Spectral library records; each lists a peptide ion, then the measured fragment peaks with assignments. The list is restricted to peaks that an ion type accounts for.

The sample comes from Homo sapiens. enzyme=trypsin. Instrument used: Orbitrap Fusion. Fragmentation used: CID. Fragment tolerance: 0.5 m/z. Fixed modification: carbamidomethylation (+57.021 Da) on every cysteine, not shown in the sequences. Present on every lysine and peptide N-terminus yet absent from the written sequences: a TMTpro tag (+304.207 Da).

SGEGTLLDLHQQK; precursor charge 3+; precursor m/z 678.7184
422.76 <2191> = y4^2
451.32 <5126> = y1
479.54 <6059> = y5^2
560.20 <2213> = b3-H2O
562.38 <1142> = y2-NH3
579.32 <3337> = y2
593.44 <9999> = y7^2
596.01 <2734> = b9^2
664.51 <5336> = b10^2
707.56 <1847> = y3
728.60 <6733> = b11^2
792.75 <1921> = b12^2
1077.62 <4233> = b8
1078.62 <1561> = b8 13C
1190.63 <1837> = b9
ID confidence: near certain, 99%

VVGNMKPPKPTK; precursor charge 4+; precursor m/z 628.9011
404.26 <755> = b1
503.38 <365> = b2
560.48 <448> = b3
619.66 <9999> = b6^2
622.28 <3548> = b9^3
638.51 <5631> = y6^2
649.49 <2066> = y3
650.40 <408> = y3 13C
704.10 <1820> = y11^3
707.47 <5638> = b8-H2O^2
805.49 <393> = b5
ID confidence: near certain, 99%